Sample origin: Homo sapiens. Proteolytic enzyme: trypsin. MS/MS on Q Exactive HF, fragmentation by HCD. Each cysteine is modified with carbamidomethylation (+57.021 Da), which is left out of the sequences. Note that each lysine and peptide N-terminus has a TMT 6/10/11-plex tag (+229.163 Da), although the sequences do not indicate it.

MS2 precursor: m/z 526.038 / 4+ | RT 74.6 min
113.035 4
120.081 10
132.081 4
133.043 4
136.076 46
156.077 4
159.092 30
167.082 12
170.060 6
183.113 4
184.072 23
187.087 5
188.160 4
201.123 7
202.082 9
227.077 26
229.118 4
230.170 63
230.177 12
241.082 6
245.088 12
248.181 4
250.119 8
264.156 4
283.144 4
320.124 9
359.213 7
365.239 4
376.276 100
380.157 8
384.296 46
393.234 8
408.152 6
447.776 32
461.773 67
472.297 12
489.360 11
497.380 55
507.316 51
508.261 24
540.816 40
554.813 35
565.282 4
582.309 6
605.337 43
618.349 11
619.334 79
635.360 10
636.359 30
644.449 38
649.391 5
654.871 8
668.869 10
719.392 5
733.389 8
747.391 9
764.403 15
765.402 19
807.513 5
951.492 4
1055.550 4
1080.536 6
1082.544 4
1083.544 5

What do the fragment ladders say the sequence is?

The precursor at m/z 526.038, charge 4+, has a neutral mass of 2100.123 Da.

y ladder as read from the C-terminus, with water plus a proton (19.018) as the base:
y1 376.276: +357.258 = K(+229.16)
y2 507.316: +131.040 = M
y3 636.359: +129.043 = E
y4 765.402: +129.043 = E
Last y -> MH+ (whole peptide): 1335.73 = a stretch that the mass alone does not identify

The b series is read from the N-terminus and starts from a proton (1.007):
b1 393.234: +392.227 = Y with the terminal +229.16
b2 508.261: +115.027 = D
b3 565.282: +57.021 = G

The complement of y 765.402 lies 771.45 from b 565.282: a stretch that the mass alone does not identify

The steps fix YDG(771.45 Da)EEMK, where a mass stands for residues that they leave open.

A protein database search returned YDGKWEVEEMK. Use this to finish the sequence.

Gap 771.45 -> K(tmt)WEV (771.448)
The whole peptide comes to 2100.117 Da, against 2100.123 measured.

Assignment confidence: almost certain, 99%
Ion assignments: 136.076 (imm. Y), 159.092 (imm. W), 201.123 (internal EV-CO), 229.118 (internal EV), 230.170 (tag ion), 365.239 (a1), 376.276 (y1), 393.234 (b1), 461.773 (b4++), 507.316 (y2), 508.261 (b2), 554.813 (b5++), 565.282 (b3), 618.349 (y3-H2O), 619.334 (b6++), 636.359 (y3), 668.869 (b7++), 733.389 (b8++), 747.391 (y4-H2O), 765.402 (y4)